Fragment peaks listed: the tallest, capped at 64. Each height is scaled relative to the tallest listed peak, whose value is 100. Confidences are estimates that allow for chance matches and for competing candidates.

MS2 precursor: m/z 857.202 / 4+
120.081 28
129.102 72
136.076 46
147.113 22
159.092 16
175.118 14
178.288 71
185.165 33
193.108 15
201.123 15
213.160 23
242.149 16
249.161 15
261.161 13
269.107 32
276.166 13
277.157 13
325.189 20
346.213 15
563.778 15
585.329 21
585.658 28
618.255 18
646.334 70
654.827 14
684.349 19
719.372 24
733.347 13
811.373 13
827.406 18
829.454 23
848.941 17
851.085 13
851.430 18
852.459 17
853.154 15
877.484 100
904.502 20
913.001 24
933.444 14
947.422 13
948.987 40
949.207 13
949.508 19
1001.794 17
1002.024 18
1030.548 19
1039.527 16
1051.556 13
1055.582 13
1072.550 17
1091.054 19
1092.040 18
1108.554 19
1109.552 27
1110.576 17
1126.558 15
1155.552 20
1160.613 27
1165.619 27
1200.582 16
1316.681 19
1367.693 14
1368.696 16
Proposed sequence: IVSLFAEHNDLQYAAPGGLIGVGTKIDPTLC[Carbamidomethyl]R
Reliability: 0.90
Monoisotopic mass: 3424.7813 Da | Matched intensity: 39% | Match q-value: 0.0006 | Residues whose order the peaks leave open: I1-V2, S3-D10, L11-Q12, Y13-A14, P16-I20, G21-V22, G23-D27, P28-C31
Labelled peaks: 120.081 imm(F), 136.076 imm(Y), 175.118 y1, 185.165 a2, 213.160 b2, 325.189 PGGL internal, 563.778 b10(2+), 585.329 y17(3+), 585.658 y17(3+) M+1, 646.334 y5, 684.349 b12(2+), 877.484 y17(2+), 904.502 y18-17(2+), 913.001 y18(2+), 1108.554 b10-18, 1126.558 b10, 1160.613 y10, 1316.681 y12, 1367.693 b12, 1368.696 b12 M+1

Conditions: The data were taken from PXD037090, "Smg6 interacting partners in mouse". organism=Mus musculus. Recorded for this sample: material: chromatoid body from testis; genotype: control (Smg6 floxed, Ngn3-Cre negative); extract: DDX4 immunoprecipitation (chromatoid body isolation). Protease for the digest: trypsin. Tandem mass spectra were obtained on LTQ Orbitrap Elite by means of HCD fragmentation.